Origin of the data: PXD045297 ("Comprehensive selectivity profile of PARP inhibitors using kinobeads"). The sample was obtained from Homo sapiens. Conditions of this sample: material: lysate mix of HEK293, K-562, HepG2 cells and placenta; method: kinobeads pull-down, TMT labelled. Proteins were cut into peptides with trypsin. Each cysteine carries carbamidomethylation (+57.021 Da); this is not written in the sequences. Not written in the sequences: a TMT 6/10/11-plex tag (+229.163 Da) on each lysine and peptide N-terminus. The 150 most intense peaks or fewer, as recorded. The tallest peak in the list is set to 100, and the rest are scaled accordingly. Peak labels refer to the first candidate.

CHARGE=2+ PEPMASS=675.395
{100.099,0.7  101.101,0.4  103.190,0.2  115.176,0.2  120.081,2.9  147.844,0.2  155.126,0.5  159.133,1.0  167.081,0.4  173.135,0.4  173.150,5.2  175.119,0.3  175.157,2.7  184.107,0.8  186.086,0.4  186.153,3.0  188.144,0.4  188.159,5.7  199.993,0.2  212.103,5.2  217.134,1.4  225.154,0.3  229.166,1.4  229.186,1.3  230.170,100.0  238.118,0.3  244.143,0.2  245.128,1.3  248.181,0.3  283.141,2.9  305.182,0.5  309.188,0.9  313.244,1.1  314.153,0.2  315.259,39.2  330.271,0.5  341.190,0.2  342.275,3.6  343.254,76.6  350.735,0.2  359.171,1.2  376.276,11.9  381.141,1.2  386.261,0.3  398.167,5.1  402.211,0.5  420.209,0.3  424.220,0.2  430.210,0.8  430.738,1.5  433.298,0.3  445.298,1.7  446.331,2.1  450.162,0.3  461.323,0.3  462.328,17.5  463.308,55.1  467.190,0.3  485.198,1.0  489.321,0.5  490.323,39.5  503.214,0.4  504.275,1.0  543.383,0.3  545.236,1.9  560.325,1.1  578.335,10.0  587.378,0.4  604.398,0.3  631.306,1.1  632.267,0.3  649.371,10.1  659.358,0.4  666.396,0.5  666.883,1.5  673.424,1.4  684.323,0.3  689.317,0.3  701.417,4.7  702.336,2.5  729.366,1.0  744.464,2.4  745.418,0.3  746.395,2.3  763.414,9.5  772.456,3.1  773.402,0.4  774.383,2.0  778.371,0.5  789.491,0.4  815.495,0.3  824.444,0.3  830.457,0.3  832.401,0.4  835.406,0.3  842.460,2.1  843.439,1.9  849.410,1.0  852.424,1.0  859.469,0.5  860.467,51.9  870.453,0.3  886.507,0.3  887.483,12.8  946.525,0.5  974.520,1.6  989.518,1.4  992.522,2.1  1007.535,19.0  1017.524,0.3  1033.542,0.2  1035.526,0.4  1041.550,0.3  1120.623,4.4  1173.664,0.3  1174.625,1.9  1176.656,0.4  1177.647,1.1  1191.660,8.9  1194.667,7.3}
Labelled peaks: 120.081 [F immonium]; 184.107 [int(PN-CO)]; 186.086 [int(NA)]; 212.103 [int(PN)]; 217.134 [int(FP-CO)]; 230.170 [intact tag]; 245.128 [int(FP)]; 283.141 [int(PNA)]; 315.259 [a1]; 343.254 [b1]; 359.171 [int(FPN)]; 376.276 [y1]; 398.167 [int(PNAD)]; 430.210 [int(FPNA)]; 430.738 [y6++]; 445.298 [y2-H2O]; 462.328 [a2]; 463.308 [y2]; 485.198 [int(PNADS)]; 490.323 [b2]; 504.275 [y7++]; 560.325 [y3-H2O]; 578.335 [y3]; 587.378 [b3]; 649.371 [y4]; 666.396 [precursor-H2O++]; 666.883 [precursor-NH3++]; 673.424 [a4]; 701.417 [b4]; 744.464 [a5]; 746.395 [y5-NH3]; 763.414 [y5]; 772.456 [b5]; 842.460 [y6-H2O]; 843.439 [y6-NH3]; 860.467 [y6]; 870.453 [b6-NH3]; 887.483 [b6]; 946.525 [a7]; 974.520 [b7]; 989.518 [y7-H2O]; 1007.535 [y7]
Assignment: LFPNADSK (0.99)
Formula: C56[13C]8H102N12[15N]2O17
Calculated mass: 1348.7756 Da
Share of listed intensity explained: 86%
Bonds covered: 7 of 7
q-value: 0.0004
Protein match: Mitogen-activated protein kinase 1 (MAPK1, P28482)
Precursor neutral mass: 1348.775 Da